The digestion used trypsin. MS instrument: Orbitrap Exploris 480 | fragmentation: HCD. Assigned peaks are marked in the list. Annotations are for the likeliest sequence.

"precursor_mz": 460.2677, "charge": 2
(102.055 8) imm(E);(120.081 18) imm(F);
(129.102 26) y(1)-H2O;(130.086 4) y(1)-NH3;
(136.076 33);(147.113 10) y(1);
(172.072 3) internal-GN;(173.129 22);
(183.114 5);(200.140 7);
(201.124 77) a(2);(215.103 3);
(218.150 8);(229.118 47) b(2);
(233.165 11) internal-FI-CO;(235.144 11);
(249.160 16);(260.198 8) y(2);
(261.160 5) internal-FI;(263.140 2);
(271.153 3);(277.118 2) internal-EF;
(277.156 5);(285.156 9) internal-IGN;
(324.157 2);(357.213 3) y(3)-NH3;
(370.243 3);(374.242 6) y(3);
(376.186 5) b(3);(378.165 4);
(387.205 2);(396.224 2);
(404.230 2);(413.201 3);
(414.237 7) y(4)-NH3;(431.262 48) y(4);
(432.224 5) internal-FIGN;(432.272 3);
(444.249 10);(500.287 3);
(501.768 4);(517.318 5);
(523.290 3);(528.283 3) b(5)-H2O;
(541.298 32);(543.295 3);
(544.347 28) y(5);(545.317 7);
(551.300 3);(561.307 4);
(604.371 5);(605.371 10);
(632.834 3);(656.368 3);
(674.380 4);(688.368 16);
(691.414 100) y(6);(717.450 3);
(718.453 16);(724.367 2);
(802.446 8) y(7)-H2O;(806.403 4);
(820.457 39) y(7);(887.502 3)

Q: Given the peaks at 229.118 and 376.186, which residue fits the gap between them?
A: The two peaks differ by 147.068; this matches phenylalanine (F), residue mass 147.068.

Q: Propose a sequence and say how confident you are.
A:
1. VEFIGNLK, 99%

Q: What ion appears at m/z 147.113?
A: The peak at m/z 147.113 is assigned to y(1), which represents the last residue (K), charge 1+.

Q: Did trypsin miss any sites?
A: None present.

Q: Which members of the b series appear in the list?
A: b2 and b3.